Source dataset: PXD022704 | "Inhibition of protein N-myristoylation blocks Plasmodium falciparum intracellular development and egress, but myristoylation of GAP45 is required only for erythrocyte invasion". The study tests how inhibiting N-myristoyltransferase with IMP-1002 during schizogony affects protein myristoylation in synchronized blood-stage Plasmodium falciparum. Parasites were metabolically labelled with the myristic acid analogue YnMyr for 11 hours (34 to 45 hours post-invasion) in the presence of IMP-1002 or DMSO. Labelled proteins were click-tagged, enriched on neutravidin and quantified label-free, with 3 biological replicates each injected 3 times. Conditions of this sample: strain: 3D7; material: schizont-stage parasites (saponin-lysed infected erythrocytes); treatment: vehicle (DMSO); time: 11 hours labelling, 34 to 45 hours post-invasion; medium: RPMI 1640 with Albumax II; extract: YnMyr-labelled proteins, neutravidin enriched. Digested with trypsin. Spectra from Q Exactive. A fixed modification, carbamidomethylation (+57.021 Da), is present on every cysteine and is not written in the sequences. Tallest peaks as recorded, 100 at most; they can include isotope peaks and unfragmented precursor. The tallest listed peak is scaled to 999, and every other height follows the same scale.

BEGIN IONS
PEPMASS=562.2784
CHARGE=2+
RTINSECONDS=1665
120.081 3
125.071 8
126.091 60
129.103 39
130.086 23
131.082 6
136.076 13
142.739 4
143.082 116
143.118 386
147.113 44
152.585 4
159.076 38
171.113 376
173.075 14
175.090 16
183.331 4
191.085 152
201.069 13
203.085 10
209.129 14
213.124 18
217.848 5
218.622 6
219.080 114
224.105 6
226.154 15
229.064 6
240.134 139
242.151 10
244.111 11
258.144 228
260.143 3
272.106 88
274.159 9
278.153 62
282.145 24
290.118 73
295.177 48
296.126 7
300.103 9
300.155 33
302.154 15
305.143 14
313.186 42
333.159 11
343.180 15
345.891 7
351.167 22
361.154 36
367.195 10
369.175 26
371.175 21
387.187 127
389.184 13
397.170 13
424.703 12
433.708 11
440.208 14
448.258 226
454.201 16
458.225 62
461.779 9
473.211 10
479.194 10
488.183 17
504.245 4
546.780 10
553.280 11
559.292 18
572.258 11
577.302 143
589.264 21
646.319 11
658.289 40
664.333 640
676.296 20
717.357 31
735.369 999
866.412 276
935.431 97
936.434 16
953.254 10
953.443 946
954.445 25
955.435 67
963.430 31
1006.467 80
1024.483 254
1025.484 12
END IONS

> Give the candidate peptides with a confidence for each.
VASMASEK[+42.0106]MK
Certainty: 90%

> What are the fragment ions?
126.09 immonium K(ac)-NH3, 129.10 y1-H2O, 130.09 y1-NH3, 131.08 int. AS-CO, 143.12 a2, 147.11 y1, 159.08 int. AS, 171.11 b2, 175.09 int. MA-CO, 191.09 int. SM-CO, 201.07 int. SM-H2O, 203.09 int. MA, 219.08 int. SM, 240.13 b3-H2O, 258.14 b3, 260.14 y2-H2O, 272.11 int. ASM-H2O, 274.16 int. K[+42.0106]M-CO, 278.15 y2, 282.15 int. EK[+42.0106]-H2O, 290.12 int. ASM, 300.16 int. EK[+42.0106], 302.15 int. K[+42.0106]M, 361.15 int. ASMA, 369.18 int. SEK[+42.0106]-H2O, 371.18 b4-H2O, 387.19 int. SEK[+42.0106], 389.18 b4, 424.70 y7-H2O^2, 433.71 y7^2, 448.26 y3, 458.23 int. ASEK[+42.0106], 559.29 y4-H2O, 577.30 y4, 646.32 y5-H2O, 658.29 b7-H2O, 664.33 y5, 676.30 b7, 717.36 y6-H2O, 735.37 y6, 866.41 y7, 935.43 y8-H2O, 936.43 y8-H2O 13C, 953.44 y8, 954.45 y8 13C, 1006.47 y9-H2O, 1024.48 y9, 1025.48 y9 13C

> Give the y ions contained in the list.
y1, y2, y3, y4, y5, y6, y7, y8 and y9.

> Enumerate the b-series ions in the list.
b2, b3, b4 and b7.

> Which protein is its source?
Ovalbumin (SERPINB14, P01012, Gallus gallus), residues 220 to 229.